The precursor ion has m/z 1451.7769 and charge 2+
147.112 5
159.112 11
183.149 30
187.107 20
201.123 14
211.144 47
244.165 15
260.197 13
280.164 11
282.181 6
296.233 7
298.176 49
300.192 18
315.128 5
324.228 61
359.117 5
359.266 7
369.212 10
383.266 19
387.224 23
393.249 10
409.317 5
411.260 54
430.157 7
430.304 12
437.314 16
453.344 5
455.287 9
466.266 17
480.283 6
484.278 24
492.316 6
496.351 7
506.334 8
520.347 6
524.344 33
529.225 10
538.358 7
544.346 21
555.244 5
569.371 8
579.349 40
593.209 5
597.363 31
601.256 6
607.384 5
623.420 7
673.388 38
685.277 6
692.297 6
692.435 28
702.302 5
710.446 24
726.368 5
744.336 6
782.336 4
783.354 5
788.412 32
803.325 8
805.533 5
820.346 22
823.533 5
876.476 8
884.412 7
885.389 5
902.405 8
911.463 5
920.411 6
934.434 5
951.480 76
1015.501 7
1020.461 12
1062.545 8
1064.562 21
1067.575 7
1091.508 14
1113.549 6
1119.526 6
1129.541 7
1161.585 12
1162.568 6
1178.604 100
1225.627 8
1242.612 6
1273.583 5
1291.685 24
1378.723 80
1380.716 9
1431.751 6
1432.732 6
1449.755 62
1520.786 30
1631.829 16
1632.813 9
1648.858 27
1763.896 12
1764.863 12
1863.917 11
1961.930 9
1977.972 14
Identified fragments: 1178.604 -> y10; 1378.723 -> y12; 951.480 -> y8; 1449.755 -> y13; 324.228 -> int(PII); 411.260 -> int(ISPI); 298.176 -> int(ISP); 211.144 -> int(PI); 579.349 -> b6-H2O; 673.388 -> y6; 788.412 -> y7; 597.363 -> b6; 1520.786 -> y14; 183.149 -> int(PI-CO); 692.435 -> b7-H2O; 1648.858 -> y15; 710.446 -> b7; 1291.685 -> y11; 484.278 -> b5; 387.224 -> b4; 544.346 -> y5; 1064.562 -> y9; 187.107 -> b2; 300.192 -> b3; 466.266 -> b5-H2O; 1631.829 -> y15-NH3; 437.314 -> int(PIII); 201.123 -> int(IS); 260.197 -> y2; 1161.585 -> y10-NH3; 430.304 -> y4; 1763.896 -> y16; 159.112 -> a2; 280.164 -> int(ISP-H2O); 369.212 -> b4-H2O; 1961.930 -> y18-NH3; 359.266 -> y3; 538.358 -> int(PIIIT); 430.157 -> int(DENA); 1431.751 -> y13-H2O; 1432.732 -> y13-NH3; 282.181 -> b3-H2O; 359.117 -> int(DEN); 147.112 -> y1; 315.128 -> int(DQA); 823.533 -> b8
Peptide: SVISPIIITNTDQAASINIYDENAVIK, firm
Elemental formula: C128H212N32O44
Theoretical neutral mass: 2901.5335 Da
Matched intensity: 73%
Bond coverage: 23 of 26
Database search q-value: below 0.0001
Neutral mass: 2901.539 Da
Residues whose order the peaks leave open: S1-V2, T9-T11

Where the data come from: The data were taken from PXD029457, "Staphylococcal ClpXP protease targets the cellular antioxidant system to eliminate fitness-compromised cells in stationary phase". Derived from Staphylococcus aureus. Protease: trypsin. Data were collected on Orbitrap Fusion Lumos.